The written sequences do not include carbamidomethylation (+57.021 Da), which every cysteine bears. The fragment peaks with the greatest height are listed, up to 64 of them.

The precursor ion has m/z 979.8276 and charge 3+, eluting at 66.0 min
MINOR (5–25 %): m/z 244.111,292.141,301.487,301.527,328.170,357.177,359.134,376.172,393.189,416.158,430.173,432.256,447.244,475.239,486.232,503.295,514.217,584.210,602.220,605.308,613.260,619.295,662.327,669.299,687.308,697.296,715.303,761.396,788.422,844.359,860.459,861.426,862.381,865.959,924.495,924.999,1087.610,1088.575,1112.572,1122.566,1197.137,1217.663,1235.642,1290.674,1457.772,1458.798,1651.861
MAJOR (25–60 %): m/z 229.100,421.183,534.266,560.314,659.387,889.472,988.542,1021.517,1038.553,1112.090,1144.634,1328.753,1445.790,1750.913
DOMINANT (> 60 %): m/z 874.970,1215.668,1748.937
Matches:
- DGWGEGIFPMVPGHEIAGVVTEVGAGVTR 0.99
Modified residues: none
Molecular formula: C131H201N35O40S
Matched intensity: 72%
Bonds covered: 21 of 28
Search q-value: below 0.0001
Assigned peaks: 1748.937 is y18, 874.970 is y18 2+, 1215.668 is y13, 988.542 is y10, 1144.634 is y12, 889.472 is y9, 1328.753 is y14, 1038.553 is y21 2+, 421.183 is int PGHE, 659.387 is y7, 229.100 is int PM, 534.266 is int PGHEI, 560.314 is y6, 1112.090 is y22 2+, 605.308 is int PGHEIA, 328.170 is int PMV, 715.303 is b7, 416.158 is b4, 1457.772 is y15, 602.220 is b6, 359.134 is b3, 475.239 is int FPMV, 584.210 is b6-H2O, 788.422 is y8, 432.256 is y4, 292.141 is int PGH, 697.296 is b7-H2O, 687.308 is a7, 844.359 is b8-H2O, 924.999 is y19 2+ isotope, 1087.610 is y11, 430.173 is int GWGE, 865.959 is y18-H2O 2+, 924.495 is y19 2+, 503.295 is y5, 1651.861 is y17, 1197.137 is y24 2+, 357.177 is int GEGI, 862.381 is b8
Apparently also in the isolation window: TPDAEPLLTPAEVATMFR (2+), giving 514.217 is b5, 1021.517 is y9, 1122.566 is y10, 1235.642 is y11, 1445.790 is y13

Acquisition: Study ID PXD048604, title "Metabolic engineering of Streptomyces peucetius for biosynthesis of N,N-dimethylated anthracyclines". Organism: Streptomyces peucetius subsp. caesius. Proteins were proteolysed with trypsin. Instrument: Q Exactive HF (fragmentation by HCD).